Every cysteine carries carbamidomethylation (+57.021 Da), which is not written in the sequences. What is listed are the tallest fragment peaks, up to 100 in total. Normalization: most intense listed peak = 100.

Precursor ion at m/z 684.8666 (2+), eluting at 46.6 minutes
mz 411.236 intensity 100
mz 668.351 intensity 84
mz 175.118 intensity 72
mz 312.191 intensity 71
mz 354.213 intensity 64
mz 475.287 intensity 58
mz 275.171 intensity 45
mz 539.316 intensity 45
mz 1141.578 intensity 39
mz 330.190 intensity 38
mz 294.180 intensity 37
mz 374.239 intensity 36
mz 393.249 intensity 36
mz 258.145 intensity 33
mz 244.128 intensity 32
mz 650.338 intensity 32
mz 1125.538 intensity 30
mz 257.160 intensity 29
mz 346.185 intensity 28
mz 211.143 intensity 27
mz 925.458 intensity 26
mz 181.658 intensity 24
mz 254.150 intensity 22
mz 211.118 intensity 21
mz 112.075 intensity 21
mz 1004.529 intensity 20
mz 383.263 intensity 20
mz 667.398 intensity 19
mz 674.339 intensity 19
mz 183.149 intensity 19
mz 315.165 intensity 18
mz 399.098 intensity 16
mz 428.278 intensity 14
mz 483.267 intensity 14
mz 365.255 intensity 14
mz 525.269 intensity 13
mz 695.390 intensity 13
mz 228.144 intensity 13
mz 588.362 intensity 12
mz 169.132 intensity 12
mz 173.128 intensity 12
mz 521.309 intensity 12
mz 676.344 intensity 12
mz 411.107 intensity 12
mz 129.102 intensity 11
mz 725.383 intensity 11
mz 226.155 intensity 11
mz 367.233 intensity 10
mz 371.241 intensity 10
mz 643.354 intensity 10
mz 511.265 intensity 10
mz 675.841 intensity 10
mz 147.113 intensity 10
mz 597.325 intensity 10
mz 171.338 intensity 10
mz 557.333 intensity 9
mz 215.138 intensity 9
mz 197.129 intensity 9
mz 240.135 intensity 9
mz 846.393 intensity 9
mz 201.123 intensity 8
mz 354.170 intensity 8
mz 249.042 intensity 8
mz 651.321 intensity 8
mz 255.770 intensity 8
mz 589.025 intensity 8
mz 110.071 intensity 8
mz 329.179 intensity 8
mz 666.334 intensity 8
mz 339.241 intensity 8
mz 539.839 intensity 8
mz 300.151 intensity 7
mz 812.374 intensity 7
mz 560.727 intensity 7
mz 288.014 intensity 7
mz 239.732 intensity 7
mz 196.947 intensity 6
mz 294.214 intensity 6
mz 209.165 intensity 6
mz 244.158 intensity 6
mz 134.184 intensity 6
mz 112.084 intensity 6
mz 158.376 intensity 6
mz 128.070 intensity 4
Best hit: ARPVVGDAELGER, 90%
Formula: C57H97N19O20
Precursor error: +2.1 ppm
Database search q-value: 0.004
Protein: Bifunctional glutamine synthetase adenylyltransferase/adenylyl-removing enzyme (glnE, P9WN27)
Protein's organism: Mycobacterium tuberculosis
Precursor neutral mass: 1367.719 Da
Order taken from the database: A1-R2, P3-V5, G6-D7, A8-E12
Peaks accounted for:
  175.12 y1
  211.12 b2-17
  228.14 b2
  674.34 y6
  676.34 p-17^2+
  695.39 b7
  846.39 y8
  1141.58 y11

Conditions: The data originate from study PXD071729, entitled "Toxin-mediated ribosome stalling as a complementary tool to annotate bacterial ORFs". The sample analysed here came from Mycobacterium tuberculosis H37Rv. Enzymatic digestion was performed using trypsin. MS used: Orbitrap Eclipse.